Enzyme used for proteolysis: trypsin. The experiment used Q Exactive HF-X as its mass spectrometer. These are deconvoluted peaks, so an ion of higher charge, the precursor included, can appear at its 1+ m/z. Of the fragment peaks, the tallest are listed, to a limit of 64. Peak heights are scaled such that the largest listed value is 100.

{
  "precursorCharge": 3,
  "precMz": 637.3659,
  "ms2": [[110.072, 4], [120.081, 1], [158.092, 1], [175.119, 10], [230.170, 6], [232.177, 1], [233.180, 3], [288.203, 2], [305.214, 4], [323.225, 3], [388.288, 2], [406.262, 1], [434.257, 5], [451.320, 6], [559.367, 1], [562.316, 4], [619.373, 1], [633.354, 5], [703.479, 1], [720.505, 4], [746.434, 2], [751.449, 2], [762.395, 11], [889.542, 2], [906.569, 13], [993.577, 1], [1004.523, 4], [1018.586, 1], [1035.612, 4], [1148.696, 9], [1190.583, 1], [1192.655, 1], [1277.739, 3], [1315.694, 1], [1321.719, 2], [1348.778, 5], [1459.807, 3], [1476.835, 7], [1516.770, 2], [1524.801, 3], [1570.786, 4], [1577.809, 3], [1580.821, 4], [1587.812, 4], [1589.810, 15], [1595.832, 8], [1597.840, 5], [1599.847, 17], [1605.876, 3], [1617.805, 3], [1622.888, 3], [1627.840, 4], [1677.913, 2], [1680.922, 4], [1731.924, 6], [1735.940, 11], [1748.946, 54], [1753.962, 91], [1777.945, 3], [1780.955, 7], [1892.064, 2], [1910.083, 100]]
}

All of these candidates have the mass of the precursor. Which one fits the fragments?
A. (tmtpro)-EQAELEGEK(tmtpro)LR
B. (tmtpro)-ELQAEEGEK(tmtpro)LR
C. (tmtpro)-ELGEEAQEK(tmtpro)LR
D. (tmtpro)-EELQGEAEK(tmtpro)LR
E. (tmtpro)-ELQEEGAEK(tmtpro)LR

(A)

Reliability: 0.99
Peak annotations: [(158.092, "y1-NH3"), (175.119, "y1"), (288.203, "y2"), (305.214, "whole tag"), (406.262, "a1"), (434.257, "b1"), (562.316, "b2"), (619.373, "internal-GEK(tmtpro)"), (633.354, "b3"), (703.479, "y3-NH3"), (720.505, "y3"), (762.395, "b4"), (889.542, "y5-NH3"), (906.569, "y5"), (1004.523, "b6"), (1018.586, "y6-NH3"), (1035.612, "y6"), (1148.696, "y7"), (1190.583, "b8"), (1277.739, "y8"), (1348.778, "y9"), (1459.807, "y10-NH3"), (1476.835, "y10"), (1605.876, "b9-NH3"), (1622.888, "b9"), (1910.083, "prec")]